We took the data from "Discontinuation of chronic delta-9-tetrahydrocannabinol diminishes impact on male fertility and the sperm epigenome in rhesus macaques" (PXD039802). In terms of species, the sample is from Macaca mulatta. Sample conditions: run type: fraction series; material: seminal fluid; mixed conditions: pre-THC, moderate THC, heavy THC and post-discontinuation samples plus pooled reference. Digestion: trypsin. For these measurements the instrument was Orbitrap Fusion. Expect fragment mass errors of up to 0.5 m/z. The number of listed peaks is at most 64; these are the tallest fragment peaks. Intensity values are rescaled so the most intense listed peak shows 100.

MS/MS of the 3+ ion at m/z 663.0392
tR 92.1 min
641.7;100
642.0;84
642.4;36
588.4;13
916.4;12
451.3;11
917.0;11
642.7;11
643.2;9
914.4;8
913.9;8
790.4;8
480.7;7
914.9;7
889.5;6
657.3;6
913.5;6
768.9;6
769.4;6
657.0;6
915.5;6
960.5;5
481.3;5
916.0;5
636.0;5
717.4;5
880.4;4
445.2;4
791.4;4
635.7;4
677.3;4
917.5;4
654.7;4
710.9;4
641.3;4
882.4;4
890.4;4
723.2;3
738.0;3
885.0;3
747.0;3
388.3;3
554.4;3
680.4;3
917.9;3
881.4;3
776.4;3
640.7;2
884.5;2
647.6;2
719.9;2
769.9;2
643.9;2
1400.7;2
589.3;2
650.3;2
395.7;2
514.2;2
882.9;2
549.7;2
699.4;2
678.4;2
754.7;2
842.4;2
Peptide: [TMTpro]-LVAEEGGFAVVC[Carbamidomethyl]K[TMTpro]
Reliability: very likely, 90%
Modified residues: a TMTpro tag on the N-terminus, carbamidomethylation on C12 and a TMTpro tag on K13; Calculated mass: 1986.1105 Da; Precursor mass error: -7.4 ppm; Share of listed intensity explained: 11%; Backbone bonds with an ion: 5 of 12; Precursor neutral mass: 1986.096 Da; Stretches of unproven order: L1-A3, E5-G7, A9-C12
Matched peaks:
  451.3 y1
  880.4 y5
  636.0 y9^2
  588.4 b3
  717.4 b4
  960.5 b7
  554.4 b8^2
  699.4 b4-H2O
  589.3 b3 iso1
  881.4 y5 iso1